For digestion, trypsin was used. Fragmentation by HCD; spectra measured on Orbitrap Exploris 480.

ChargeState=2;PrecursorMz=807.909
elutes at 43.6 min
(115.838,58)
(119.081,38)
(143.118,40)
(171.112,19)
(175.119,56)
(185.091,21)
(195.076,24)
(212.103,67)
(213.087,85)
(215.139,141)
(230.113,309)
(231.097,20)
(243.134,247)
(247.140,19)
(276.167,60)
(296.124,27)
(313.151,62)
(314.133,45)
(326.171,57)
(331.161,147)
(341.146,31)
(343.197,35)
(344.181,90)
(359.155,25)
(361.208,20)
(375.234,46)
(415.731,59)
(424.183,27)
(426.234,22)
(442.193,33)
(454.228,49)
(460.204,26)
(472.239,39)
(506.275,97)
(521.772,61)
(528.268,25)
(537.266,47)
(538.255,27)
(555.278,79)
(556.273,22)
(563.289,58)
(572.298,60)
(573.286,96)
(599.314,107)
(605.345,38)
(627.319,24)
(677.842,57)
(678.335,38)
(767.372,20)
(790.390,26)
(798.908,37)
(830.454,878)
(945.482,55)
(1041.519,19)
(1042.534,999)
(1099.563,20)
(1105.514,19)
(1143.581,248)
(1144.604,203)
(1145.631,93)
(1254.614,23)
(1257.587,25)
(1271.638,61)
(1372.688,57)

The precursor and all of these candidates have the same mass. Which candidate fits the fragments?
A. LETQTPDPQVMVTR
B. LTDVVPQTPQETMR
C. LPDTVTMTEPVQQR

A (LETQTPDPQVMVTR). How many b and y ions does each candidate match? 18 for A, 2 for B and 2 for C.

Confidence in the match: 0.99
Identified fragments: 175.119 y_1 | 185.091 internal-PD-CO | 212.103 internal-TQ-H2O | 213.087 internal-PD | 215.139 a_2 | 230.113 internal-TQ | 231.097 internal-ET | 243.134 b_2 | 276.167 y_2 | 296.124 internal-TPD-H2O | 313.151 internal-TQT-H2O | 314.133 internal-TPD | 326.171 b_3-H2O | 331.161 internal-TQT | 341.146 internal-DPQ | 344.181 b_3 | 359.155 internal-ETQ | 375.234 y_3 | 415.731 y_7++ | 442.193 internal-QTPD | 454.228 b_4-H2O | 460.204 internal-ETQT | 472.239 b_4 | 506.275 y_4 | 521.772 y_9++ | 537.266 internal-PDPQV | 555.278 b_5-H2O | 563.289 y_10-H2O++ | 572.298 y_10++ | 573.286 b_5 | 605.345 y_5 | 627.319 y_11-H2O++ | 677.842 y_12-H2O++ | 678.335 y_12-NH3++ | 798.908 prec-H2O++ | 830.454 y_7 | 945.482 y_8 | 1042.534 y_9 | 1143.581 y_10 | 1254.614 y_11-NH3 | 1271.638 y_11 | 1372.688 y_12